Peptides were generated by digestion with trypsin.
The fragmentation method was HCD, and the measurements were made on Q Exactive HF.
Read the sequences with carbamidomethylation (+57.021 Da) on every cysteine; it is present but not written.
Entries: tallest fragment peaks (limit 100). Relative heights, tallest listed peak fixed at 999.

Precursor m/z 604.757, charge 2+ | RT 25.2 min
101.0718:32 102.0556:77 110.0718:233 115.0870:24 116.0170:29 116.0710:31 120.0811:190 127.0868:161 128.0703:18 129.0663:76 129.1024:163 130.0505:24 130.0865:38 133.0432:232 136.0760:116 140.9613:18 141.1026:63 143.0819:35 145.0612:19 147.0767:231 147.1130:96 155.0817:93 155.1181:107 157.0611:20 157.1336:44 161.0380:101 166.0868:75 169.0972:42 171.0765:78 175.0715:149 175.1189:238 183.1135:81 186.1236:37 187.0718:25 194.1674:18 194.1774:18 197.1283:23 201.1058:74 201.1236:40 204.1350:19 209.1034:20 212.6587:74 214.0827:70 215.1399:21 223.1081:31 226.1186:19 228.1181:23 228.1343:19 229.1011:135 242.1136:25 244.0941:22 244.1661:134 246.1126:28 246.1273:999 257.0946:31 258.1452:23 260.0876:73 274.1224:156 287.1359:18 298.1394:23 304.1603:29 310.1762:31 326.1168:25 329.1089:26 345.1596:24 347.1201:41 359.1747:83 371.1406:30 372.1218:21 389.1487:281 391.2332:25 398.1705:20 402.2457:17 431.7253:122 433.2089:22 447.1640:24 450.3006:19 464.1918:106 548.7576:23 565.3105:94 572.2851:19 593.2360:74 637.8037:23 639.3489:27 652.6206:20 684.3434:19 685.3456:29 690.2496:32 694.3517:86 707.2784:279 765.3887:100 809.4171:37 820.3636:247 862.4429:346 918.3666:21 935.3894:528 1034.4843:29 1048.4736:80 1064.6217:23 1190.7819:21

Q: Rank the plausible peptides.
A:
1. CLDINECER (very strong)

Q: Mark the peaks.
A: 102.0556: imm(E); 133.0432: a1; 175.1189: y1; 228.1343: int. IN; 244.0941: int. NE; 246.1273: a2; 274.1224: b2; 287.1359: y2-NH3; 304.1603: y2; 371.1406: b3-H2O; 389.1487: b3; 447.1640: y3-NH3; 464.1918: y3; 593.2360: y4; 690.2496: y5-NH3; 707.2784: y5; 820.3636: y6; 918.3666: y7-NH3; 935.3894: y7; 1048.4736: y8

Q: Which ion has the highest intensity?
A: It is a2 at m/z 246.1273: the first 2 residues (CL), charge 1+, minus CO.

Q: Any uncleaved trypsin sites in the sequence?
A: There are none.

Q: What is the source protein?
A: Fibrillin-1 (FBN1, P35555), residues 1889 to 1897.

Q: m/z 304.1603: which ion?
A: m/z: 304.1603 | Ion: y2 | Description: the last 2 residues (ER), charge 1+